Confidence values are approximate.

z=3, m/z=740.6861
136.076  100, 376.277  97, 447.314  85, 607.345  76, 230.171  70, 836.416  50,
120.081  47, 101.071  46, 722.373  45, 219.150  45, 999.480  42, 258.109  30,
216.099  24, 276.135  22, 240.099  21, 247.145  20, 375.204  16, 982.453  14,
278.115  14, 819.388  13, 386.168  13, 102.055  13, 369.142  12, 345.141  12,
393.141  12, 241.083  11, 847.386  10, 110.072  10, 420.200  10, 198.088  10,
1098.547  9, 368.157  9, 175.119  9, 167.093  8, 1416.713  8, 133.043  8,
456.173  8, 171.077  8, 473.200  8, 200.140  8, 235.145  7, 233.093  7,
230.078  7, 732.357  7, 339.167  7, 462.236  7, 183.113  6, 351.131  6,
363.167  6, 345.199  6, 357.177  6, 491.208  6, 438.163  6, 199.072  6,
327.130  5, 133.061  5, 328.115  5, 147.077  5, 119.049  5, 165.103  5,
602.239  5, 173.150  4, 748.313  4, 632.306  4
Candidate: VFQSSTSQEQVYNDC(+57.02)AK(+229.16), 99%
Precursor error: -0.1 ppm; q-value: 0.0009; Protein: Kinesin-1 heavy chain (KIF5B, P33176); Residues: 51-67; Organism: Homo sapiens; Observed mass: 2219.036 Da; Order not fixed by the main ion series: V1-F2, S5-Q10
Assignments: Q immonium (101.071), E immonium (102.055), F immonium (120.081), C(cam) immonium (133.043), Y immonium (136.076), int(QS-H2O) (198.088), int(QS) (216.099), a(2) (219.150), int(ND) (230.078), tag ion (230.171), int(QE-H2O) (240.099), b(2) (247.145), int(QE) (258.109), int(FQ) (276.135), int(YN) (278.115), int(SQE-H2O) (327.130), int(EQV-H2O) (339.167), int(SQE) (345.141), int(EQV) (357.177), int(FQS) (363.167), int(QEQ-H2O) (368.157), b(3) (375.204), y(1) (376.277), int(QEQ) (386.168), int(YND) (393.141), y(2) (447.314), b(4) (462.236), int(SQEQ) (473.200), y(3) (607.345), b(6)-H2O (632.306), y(4) (722.373), y(5)-NH3 (819.388), y(5) (836.416), y(6)-NH3 (982.453), y(6) (999.480), y(7) (1098.547)

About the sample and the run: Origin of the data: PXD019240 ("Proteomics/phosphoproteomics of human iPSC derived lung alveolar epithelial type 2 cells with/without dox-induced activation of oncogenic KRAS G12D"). The material is from Homo sapiens. Sample conditions: strain: iPSC line with NKX2-1 GFP and SFTPC tdTomato reporters; material: iPSC-derived alveolar epithelial type 2 cells; genotype: doxycycline-inducible KRAS G12D in AAVS1; extract: whole proteome; tmt mix: doxycycline vs vehicle. The peptides come from proteins digested with trypsin. Spectrometer: Q Exactive HF-X. Note that fragments of known charge are reported as if singly charged.